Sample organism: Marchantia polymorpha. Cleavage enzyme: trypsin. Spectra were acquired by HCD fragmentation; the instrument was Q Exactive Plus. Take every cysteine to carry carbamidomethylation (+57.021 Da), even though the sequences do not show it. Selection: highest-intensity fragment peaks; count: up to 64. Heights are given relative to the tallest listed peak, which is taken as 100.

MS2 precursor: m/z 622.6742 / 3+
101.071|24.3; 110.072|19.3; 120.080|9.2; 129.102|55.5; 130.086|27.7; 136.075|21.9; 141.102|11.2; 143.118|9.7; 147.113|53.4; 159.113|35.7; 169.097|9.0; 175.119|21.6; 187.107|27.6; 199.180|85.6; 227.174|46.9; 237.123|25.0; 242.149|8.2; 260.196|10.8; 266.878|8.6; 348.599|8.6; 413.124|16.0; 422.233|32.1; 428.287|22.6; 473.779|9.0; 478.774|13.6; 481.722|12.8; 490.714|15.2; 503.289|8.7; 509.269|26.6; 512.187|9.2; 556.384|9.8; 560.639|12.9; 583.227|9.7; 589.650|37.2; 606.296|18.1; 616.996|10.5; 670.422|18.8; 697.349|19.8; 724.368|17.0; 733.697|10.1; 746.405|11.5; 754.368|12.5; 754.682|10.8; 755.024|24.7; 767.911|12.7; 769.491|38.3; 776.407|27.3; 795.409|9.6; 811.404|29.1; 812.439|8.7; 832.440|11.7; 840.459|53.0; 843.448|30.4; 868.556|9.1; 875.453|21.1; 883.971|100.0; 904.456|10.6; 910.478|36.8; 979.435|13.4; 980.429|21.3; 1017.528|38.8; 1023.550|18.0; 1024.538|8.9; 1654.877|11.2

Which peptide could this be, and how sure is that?
VSGAQRPVDLPKDENLK
Conf.: 99%
Alternative assignments: n/a

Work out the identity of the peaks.
y16++: 883.97
y1-H2O: 129.10
y1: 147.11
y15++: 840.46
y16+++: 589.65
b9: 910.48
a2: 159.11
y7++: 422.23
y7: 843.45
y1-NH3: 130.09
b2: 187.11
immonium Q: 101.07
y16-NH3++: 875.45
int. PKDENL: 697.35
b10: 1023.55
y8++: 478.77
y15+++: 560.64
y13-NH3++: 767.91
y6: 746.41
y2: 260.20
prec-NH3+++: 617.00
b15-NH3++: 795.41
b2-H2O: 169.10
y4: 503.29